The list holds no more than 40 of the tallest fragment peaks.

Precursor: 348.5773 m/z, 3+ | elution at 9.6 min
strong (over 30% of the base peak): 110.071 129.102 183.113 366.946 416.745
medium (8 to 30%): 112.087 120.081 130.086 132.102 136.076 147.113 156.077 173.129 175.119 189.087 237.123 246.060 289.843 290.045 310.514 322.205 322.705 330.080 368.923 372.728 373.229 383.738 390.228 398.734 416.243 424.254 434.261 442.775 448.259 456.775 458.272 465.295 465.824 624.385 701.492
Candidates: {"ITKTKVILK": 0.90}
PTMs: none; Molecular formula: C49H94N12O12; Explained intensity: 19%; Observed mass: 1042.710 Da; Residues the ladder does not order: T2-K3, T4-L8
Identified fragments: 147.113 (y1), 701.492 (y6), 465.824 (y8^2), 129.102 (y1-18), 130.086 (y1-17)

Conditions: Species of origin: Homo sapiens. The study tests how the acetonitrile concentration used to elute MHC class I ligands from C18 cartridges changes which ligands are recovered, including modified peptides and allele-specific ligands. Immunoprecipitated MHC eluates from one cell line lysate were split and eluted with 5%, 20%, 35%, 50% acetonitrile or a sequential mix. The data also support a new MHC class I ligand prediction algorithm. Enzyme: none (no digestion step). The mass spectrometer used was Q Exactive, with HCD as the fragmentation method.